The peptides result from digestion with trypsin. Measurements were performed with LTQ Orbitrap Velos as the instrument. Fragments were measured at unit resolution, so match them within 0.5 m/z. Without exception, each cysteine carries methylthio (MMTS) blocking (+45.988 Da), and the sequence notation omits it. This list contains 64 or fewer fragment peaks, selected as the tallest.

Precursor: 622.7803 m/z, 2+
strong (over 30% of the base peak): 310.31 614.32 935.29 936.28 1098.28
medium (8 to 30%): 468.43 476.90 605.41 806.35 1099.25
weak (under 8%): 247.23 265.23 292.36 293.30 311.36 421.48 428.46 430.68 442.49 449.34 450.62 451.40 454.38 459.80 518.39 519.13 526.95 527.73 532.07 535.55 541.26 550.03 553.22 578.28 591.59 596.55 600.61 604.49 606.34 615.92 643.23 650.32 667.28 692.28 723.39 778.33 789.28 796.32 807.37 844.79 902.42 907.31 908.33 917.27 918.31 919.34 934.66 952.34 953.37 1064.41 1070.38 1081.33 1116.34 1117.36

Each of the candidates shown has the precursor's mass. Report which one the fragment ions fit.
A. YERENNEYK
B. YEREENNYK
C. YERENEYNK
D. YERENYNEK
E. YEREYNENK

The answer is A. Ion matches (b and y): 17 for A, 14 for B, 13 for C, 14 for D and 12 for E.

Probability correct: 0.99
Annotation: {"b7": 935.29, "b7 isotope": 936.28, "b8": 1098.28, "y2": 310.31, "y7++": 476.90, "b8 isotope": 1099.25, "b6": 806.35, "b5": 692.28, "y5": 667.28, "b4": 578.28, "b7-NH3": 918.31, "b3": 449.34, "b6 isotope": 807.37, "y4": 553.22, "y6": 796.32, "a2": 265.23, "y7": 952.34, "b7-NH3 isotope": 919.34, "y8-NH3": 1064.41, "b6-NH3": 789.28, "b7-H2O": 917.27}